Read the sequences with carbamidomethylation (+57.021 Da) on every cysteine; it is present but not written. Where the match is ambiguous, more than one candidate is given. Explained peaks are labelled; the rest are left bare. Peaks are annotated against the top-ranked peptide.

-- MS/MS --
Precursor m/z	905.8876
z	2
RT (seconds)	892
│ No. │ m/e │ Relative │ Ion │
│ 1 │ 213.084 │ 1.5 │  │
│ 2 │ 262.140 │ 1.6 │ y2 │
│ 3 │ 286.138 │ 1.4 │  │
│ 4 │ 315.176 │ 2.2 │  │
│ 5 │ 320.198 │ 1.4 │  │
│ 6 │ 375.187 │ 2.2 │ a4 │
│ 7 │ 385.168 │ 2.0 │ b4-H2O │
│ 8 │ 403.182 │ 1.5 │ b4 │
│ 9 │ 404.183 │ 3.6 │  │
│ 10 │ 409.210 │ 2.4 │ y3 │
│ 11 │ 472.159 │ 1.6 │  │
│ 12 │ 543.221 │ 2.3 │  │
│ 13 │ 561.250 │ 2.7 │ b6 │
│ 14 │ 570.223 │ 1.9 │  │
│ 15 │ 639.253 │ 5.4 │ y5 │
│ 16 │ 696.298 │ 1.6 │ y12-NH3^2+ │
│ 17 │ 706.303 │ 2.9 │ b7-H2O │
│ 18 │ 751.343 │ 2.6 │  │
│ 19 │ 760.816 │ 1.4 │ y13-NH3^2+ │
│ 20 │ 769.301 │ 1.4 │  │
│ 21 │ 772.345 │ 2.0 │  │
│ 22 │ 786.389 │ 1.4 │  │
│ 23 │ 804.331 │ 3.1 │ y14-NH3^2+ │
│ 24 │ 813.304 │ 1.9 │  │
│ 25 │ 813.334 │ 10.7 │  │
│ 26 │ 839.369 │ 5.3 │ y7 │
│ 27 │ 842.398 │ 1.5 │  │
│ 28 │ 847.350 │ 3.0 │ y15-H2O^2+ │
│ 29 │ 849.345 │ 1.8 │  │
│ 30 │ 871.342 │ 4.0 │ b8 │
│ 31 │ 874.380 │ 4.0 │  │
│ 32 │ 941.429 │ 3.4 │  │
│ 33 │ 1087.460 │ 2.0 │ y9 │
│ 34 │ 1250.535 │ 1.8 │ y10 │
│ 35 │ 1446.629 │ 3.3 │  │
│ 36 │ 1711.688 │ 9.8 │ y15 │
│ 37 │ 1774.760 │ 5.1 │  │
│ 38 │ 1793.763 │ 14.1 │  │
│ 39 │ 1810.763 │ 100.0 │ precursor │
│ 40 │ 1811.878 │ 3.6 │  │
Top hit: VSSEGTYM[+15.9949]TSLDDFDK, probability 99%
Formula: C76H115N17O32S; Error: -0.5 ppm; Explained intensity: 68%; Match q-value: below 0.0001; Protein: Vacuolar protein sorting-associated protein 62 (VPS62, P53285); Position in protein: 151-166; Protein's organism: Saccharomyces cerevisiae; Measured neutral mass: 1809.761 Da; Stretches of unproven order: S2-E4, G5-T6, S10-L11, D15-K16

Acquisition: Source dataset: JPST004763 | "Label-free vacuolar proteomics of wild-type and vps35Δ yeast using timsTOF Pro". The specimen is from Saccharomyces cerevisiae. Vacuoles were isolated from wild-type and vps35 deletion Saccharomyces cerevisiae grown to stationary phase and analysed by label-free proteomics. The aim was to identify retromer cargoes that accumulate in vacuoles when the retromer subunit Vps35 is missing. The sample: strain: BY4741; material: isolated vacuoles; genotype: wild type; time: stationary phase. Digestion enzyme: trypsin. What were the spectra measured on? timsTOF Pro.